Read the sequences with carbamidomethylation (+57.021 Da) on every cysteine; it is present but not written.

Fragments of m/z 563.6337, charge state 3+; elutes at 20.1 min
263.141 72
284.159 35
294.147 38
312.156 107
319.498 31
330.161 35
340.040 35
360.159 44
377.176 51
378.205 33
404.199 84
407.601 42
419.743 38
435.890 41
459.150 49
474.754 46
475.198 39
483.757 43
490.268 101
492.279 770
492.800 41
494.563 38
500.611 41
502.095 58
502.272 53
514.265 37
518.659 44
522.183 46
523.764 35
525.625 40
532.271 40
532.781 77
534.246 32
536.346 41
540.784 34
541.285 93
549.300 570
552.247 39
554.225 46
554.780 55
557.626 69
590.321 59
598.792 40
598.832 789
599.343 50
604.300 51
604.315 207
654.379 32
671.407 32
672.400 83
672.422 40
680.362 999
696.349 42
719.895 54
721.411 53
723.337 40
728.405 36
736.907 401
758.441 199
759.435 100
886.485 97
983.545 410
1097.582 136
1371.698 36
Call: DTLYVNPQSHFVIR
Certainty: high, 99%
Theoretical neutral mass: 1687.8682 Da | Mass error: +6.5 ppm | Explained intensity: 70% | Bonds covered: 8 of 13 | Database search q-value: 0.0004 | Neutral mass: 1687.879 Da | Order not fixed by the main ion series: D1-T2, H10-R14
Fragment ions: {"263.141": "int(YV)", "312.156": "b3-H2O+", "330.161": "b3+", "378.205": "int(TLY)", "483.757": "y8-NH3++", "490.268": "int(LYVN)", "492.279": "y8++", "540.784": "y9-NH3++", "549.300": "y9++", "557.626": "parent-H2O+++", "590.321": "y10-NH3++", "598.832": "y10++", "654.379": "y5-NH3+", "671.407": "y5+", "680.362": "y11++", "696.349": "int(PQSHFV)", "728.405": "y12-NH3++", "736.907": "y12++", "758.441": "y6+", "886.485": "y7+", "983.545": "y8+", "1097.582": "y9+"}

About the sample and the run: Species listed for the study: Pichia kudriavzevii and Pichia kluyveri. The study examines the physiological strategies by which native Pichia yeasts antagonise the grey mould fungus Botrytis cinerea. Proteomes of Pichia kluyveri and Pichia kudriavzevii grown in mono-culture were profiled by label-free proteomics; only one run per species is deposited here. Tryptic peptides (200 ng) separated on nanoElute C18 column with 20-min gradient; timsTOF Pro 2, DDA-PASEF, m/z 100–1700, label-free; identification with PEAKS. Recorded for this sample: material: cells from culture; treatment: mono-culture. Cleaved with trypsin. MS/MS acquired on timsTOF Pro.